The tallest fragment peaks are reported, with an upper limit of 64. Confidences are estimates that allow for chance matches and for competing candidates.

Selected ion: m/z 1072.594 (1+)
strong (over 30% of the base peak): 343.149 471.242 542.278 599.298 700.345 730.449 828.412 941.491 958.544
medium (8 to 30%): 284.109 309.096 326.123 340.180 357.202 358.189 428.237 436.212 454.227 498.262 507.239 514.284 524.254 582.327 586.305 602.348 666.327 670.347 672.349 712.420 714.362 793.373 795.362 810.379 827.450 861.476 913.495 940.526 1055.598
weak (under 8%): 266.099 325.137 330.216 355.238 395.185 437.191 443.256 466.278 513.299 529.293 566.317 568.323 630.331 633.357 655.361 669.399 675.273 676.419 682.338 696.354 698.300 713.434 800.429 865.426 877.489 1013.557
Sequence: NPMKAGTQLL [near certain, 99%]
Modifications: none | Monoisotopic mass: 1071.5747 Da | Explained intensity: 61% | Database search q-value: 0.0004 | Protein's organism: Homo sapiens | Observed mass: 1071.587 Da | Order not shown by the fragments: none
Peak labels: 343.149 b3 | 355.238 y3-H2O | 357.202 int PMK | 428.237 int PMKA | 471.242 b4 | 513.299 y5-H2O | 514.284 y5-NH3 | 542.278 b5 | 586.305 int PMKAGT | 599.298 b6 | 602.348 y6 | 672.349 a7 | 682.338 b7-H2O | 700.345 b7 | 713.434 y7-NH3 | 730.449 y7 | 828.412 b8 | 861.476 y8 | 913.495 a9 | 940.526 y9-H2O | 941.491 b9 | 958.544 y9

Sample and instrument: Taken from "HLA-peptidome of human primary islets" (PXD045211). Organism of origin: Homo sapiens. The study asks how interferon-alpha changes the HLA class I peptide repertoire presented by pancreatic beta cells, relevant to type 1 diabetes. This dataset holds the validation arm: HLA-I-bound peptides eluted from untreated primary human islet preparations from two non-diabetic donors, each injected twice. Sample conditions: material: pancreatic islets; clinical group: non-diabetic donor; treatment: none (untreated); extract: HLA class I-bound peptides (W6/32 immunoprecipitation). The peptides under study were measured in the absence of a protease digestion step. Acquisition was done on timsTOF SCP.